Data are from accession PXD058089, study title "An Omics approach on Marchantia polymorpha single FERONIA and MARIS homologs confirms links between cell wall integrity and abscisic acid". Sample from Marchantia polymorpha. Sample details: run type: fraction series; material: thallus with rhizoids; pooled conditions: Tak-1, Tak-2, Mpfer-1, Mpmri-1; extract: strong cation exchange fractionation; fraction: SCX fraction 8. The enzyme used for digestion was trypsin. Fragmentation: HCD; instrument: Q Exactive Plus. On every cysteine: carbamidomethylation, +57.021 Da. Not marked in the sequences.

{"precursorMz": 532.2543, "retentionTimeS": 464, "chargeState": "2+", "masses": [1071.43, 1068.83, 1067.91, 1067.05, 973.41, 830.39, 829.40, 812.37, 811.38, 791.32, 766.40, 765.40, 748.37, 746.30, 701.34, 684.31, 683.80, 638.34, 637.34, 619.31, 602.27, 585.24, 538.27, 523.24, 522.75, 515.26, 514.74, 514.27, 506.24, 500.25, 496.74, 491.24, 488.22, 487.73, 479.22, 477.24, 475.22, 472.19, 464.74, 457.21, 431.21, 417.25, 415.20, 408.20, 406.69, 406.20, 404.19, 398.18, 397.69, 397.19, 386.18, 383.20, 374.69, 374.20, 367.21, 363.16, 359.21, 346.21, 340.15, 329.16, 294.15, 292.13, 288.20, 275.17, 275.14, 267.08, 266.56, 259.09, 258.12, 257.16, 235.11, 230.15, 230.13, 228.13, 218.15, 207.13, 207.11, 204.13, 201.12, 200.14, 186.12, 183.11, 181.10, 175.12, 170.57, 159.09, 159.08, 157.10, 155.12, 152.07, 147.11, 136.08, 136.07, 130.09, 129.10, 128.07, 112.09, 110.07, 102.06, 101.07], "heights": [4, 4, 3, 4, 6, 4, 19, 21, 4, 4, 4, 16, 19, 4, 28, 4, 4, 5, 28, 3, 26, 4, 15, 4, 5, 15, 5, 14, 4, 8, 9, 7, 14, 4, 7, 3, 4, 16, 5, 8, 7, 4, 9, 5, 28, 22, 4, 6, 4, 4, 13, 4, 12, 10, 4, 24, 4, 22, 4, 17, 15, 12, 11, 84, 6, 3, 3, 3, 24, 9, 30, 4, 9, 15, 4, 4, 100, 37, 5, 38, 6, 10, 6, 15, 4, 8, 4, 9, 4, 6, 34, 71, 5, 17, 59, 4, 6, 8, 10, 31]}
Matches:
1. AYQVNGHM(+15.99)K (confidence 0.99)
Modifications: oxidation on M8
Formula: C45H70N14O14S
Intensity explained: 50%
Bond coverage: 8 of 8
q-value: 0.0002
Precursor neutral mass: 1062.494 Da
Interpreted peaks: immonium Q 101.07, immonium H 110.07, y1-H2O 129.10, y1-NH3 130.09, immonium Y 136.08, y1 147.11, a2 207.11, y2-CH4SO 230.15, b2 235.11, y2 294.15, b3 363.16, y3-CH4SO 367.21, y7-CH4SO++ 383.20, y7-NH3++ 406.69, VNGH internal 408.20, y7++ 415.20, y3 431.21, y8-CH4SO++ 464.74, y4 488.22, y8++ 496.74, p-CH4SO++ 500.25, p-H2O++ 523.24, y5-CH4SO 538.27, y5-NH3 585.24, y5 602.27, y6-CH4SO 637.34, y6-NH3 684.31, y6 701.34, y7-CH4SO 765.40, y7-NH3 812.37, y7 829.40